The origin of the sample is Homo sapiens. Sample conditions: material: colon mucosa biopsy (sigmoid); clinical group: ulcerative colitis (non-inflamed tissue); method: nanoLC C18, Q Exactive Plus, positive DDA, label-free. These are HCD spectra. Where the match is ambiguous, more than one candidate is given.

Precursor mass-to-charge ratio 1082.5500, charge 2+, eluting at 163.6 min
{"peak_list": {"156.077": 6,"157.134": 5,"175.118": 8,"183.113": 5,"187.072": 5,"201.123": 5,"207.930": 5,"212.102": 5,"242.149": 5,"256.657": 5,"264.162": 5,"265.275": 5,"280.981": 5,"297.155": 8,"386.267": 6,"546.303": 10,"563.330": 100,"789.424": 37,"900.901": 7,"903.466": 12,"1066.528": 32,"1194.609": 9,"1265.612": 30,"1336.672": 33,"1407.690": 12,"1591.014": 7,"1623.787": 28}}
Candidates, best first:
* GVISAISEAAAQYNPEPPPPR | very strong
Mods: none | Monoisotopic mass: 2163.0960 Da | Share of listed intensity explained: 81% | From protein: Calpain small subunit 1 (CAPNS1, P04632) | Residues: 64-84
Identified fragments: 175.12 = y1+, 183.11 = internal IS-H2O, 201.12 = internal IS, 212.10 = internal NP, 546.30 = y5-NH3+, 563.33 = y5+, 789.42 = y7+, 903.47 = y8+, 1066.53 = y9+, 1194.61 = y10+, 1265.61 = y11+, 1336.67 = y12+, 1407.69 = y13+, 1623.79 = y15+